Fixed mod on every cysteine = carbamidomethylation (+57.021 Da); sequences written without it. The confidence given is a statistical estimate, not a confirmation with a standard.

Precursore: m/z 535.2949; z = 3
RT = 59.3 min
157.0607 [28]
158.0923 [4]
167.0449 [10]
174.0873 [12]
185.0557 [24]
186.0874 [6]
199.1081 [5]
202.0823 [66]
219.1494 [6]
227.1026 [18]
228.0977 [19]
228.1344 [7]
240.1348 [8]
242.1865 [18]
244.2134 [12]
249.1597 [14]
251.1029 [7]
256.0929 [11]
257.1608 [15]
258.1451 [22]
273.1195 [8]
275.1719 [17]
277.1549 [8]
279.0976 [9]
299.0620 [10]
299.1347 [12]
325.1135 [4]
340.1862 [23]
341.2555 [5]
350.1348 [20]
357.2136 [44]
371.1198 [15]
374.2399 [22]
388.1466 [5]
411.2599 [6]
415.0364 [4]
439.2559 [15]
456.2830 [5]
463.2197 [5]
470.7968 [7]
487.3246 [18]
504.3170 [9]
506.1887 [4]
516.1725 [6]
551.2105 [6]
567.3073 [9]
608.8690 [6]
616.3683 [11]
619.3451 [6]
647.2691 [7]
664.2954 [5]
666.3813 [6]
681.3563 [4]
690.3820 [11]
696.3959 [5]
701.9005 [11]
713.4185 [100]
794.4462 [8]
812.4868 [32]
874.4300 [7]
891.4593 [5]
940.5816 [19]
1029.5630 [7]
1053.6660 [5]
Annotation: y2 +QK = 275.1719, y3 +V = 374.2399, y4 +I = 487.3246, y5 +E = 616.3683, y6 +P = 713.4185, y6++ = 357.2136, y7 +V = 812.4868, y8 +K = 940.5816, y8++ = 470.7968, y9 +L = 1053.6660, y10++ +Y = 608.8690, y11++ +D = 666.3813, y12++ +A = 701.9005, b2 +SN = 202.0823, b3 +A = 273.1195, b4 +D = 388.1466, b5 +Y = 551.2105, b6 +L = 664.2954, b8 +KV = 891.4593, y2-H2O = 257.1608, y2-NH3 = 258.1451, y6-NH3 = 696.3959, b2-NH3 = 185.0557, b3-NH3 = 256.0929, b4-NH3 = 371.1198, b6-NH3 = 647.2691, b8-NH3 = 874.4300, a2 = 174.0873, int NA-CO = 158.0923, int NA = 186.0874, int PE-CO = 199.1081, int PE = 227.1026, int VQ = 228.1344, int LK = 242.1865, int YL-CO = 249.1597, int DY-CO = 251.1029, int YL = 277.1549, int DY = 279.0976, int PEI = 340.1862, int LKV = 341.2555, int ADY = 350.1348, int VPEI = 439.2559, int ADYL = 463.2197, int YLKV = 504.3170
First choice: SNADYLKVPEIVQK
Conf.: high
Next best: nothing close
Mods: none; Calculated monoisotopic mass: 1602.8617 Da; Error: +0.7 ppm; Intensity explained: 79%; Cleavages seen: 11 of 13; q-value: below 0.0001; Protein's organism: Entamoeba histolytica; Measured neutral mass: 1602.863 Da; Order not shown by the fragments: S1-N2, Q13-K14

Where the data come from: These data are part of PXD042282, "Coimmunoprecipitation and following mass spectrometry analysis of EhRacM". Taxon: Entamoeba histolytica HM-1:IMSS. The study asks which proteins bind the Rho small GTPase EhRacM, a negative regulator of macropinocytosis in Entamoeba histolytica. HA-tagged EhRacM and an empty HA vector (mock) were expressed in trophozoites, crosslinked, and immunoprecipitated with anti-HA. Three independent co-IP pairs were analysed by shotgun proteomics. Sample details: strain: HM-1:IMSS; material: trophozoites; genotype: empty vector (pEhEx-HA mock); treatment: DSP crosslinking; medium: BIS medium; extract: anti-HA co-immunoprecipitation eluate. Protein cleavage by trypsin. The instrument in this experiment was Orbitrap Fusion Lumos.